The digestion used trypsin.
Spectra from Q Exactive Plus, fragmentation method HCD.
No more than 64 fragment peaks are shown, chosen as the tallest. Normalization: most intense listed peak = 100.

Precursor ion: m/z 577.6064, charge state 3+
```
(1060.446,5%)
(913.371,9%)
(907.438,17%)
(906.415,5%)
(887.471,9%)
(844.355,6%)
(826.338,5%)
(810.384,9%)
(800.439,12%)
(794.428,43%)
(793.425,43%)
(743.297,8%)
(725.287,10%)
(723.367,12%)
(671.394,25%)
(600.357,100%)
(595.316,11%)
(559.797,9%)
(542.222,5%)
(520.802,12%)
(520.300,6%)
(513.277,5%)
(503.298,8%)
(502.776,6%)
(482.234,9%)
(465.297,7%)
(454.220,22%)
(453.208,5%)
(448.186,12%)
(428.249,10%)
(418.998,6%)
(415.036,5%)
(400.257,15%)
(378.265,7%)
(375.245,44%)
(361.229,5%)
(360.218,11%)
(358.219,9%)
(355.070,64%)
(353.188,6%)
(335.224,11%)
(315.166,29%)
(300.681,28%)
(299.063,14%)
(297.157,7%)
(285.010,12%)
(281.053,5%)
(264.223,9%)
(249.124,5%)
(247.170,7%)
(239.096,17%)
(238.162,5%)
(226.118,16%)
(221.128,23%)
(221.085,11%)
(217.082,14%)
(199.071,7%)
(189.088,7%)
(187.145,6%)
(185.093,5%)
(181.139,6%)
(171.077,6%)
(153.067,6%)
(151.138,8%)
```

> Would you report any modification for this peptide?
Reportable modification: yes; a heavy SILAC label on R18.

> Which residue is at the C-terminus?
R = arginine.

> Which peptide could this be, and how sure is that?
1) TPGNGDGGSTSEAPQPPR[Label:13C(6)] [99%]

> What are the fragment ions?
181.14 = y1, 297.16 = internal-APQ, 300.68 = y5(2+), 358.22 = y3-NH3, 375.25 = y3, 542.22 = b6, 600.36 = y5, 671.39 = y6, 725.29 = b9-H2O, 743.30 = b9, 800.44 = y7, 826.34 = b10-H2O, 887.47 = y8, 913.37 = b11-H2O

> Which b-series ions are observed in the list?
b6 and b9.

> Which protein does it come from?
Mortality factor 4-like protein 2 (MORF4L2, Q15014), residues 82 to 99.